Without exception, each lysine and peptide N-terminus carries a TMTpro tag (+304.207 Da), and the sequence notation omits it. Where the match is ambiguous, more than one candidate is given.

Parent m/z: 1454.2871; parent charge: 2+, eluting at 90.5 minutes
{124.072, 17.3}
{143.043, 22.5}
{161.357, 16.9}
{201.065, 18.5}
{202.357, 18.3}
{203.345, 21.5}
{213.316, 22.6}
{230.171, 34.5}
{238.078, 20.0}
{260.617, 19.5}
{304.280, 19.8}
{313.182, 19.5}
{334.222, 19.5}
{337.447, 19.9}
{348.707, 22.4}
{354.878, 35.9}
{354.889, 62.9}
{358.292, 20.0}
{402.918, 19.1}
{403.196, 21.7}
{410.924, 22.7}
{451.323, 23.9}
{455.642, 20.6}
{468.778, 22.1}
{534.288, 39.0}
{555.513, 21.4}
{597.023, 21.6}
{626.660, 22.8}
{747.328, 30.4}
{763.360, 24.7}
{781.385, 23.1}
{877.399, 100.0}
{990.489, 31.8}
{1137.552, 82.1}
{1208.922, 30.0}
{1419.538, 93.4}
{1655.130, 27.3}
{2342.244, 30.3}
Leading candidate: NDNDNIFLSPLSISTAFAMTK
Certainty: 0.90
Mods: only the fixed ones; Elemental formula: C117[13C]14H209N27[15N]4O40S; Calculated mass: 2906.5345 Da; Explained intensity: 26%; Cleavages seen: 6 of 20; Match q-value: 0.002; Organism: Mus musculus; Neutral mass: 2906.560 Da
Explained peaks: 877.40 b5, 1137.55 b7, 534.29 b2, 990.49 b6, 763.36 b4, 451.32 y1

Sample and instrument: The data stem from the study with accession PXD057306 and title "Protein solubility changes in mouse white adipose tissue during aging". Sample species: Mus musculus. Sample details: run type: fraction series; material: white adipose tissue; fraction: basic pH reverse phase fraction 12. Digested with trypsin. The mass spectrometer used was Q Exactive HF, with HCD as the fragmentation method.